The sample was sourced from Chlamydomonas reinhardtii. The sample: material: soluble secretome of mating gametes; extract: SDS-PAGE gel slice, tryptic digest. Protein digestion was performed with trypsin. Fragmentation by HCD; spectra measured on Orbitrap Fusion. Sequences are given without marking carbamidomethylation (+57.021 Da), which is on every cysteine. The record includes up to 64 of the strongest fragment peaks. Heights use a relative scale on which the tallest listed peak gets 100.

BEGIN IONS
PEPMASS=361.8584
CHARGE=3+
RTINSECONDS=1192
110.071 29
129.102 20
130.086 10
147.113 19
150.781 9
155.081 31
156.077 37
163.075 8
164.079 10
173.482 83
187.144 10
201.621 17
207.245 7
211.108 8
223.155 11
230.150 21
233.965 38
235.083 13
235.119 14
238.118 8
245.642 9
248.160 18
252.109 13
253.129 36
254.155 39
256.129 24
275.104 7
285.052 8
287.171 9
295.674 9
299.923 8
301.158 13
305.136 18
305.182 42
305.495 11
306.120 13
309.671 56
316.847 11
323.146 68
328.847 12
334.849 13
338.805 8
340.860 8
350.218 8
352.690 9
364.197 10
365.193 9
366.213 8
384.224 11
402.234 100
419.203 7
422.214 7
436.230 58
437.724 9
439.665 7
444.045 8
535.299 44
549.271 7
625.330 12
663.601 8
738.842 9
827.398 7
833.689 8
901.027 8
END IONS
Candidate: ANHIVM(ox)PGTK
ID confidence: almost certain
Modified residues: oxidation on M6
Formula: C46H78N14O14S
Calculated mass: 1082.5543 Da
Precursor error: -0.8 ppm
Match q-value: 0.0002
From protein: RanBD1 domain-containing protein (CHLRE_09g394450v5, A0A2K3DD98)
Position in protein: 143-152
Measured neutral mass: 1082.553 Da
Residues the ladder does not order: A1-H3
Interpreted peaks: 147.11 -> y1 +K | 248.16 -> y2 +T | 305.18 -> y3 +G | 402.23 -> y4 +P | 201.62 -> y4 2+ | 549.27 -> y5 +M(ox) | 323.15 -> b3 +ANH | 436.23 -> b4 +I | 535.30 -> b5 +V | 129.10 -> y1-H2O | 130.09 -> y1-NH3 | 230.15 -> y2-H2O | 287.17 -> y3-H2O | 384.22 -> y4-H2O | 305.14 -> b3-H2O | 306.12 -> b3-NH3 | 419.20 -> b4-NH3 | 155.08 -> internal-PG | 238.12 -> internal-PGT-H2O | 252.11 -> internal-NH | 256.13 -> internal-PGT | 350.22 -> internal-HIV | 365.19 -> internal-NHI | 110.07 -> imm(H)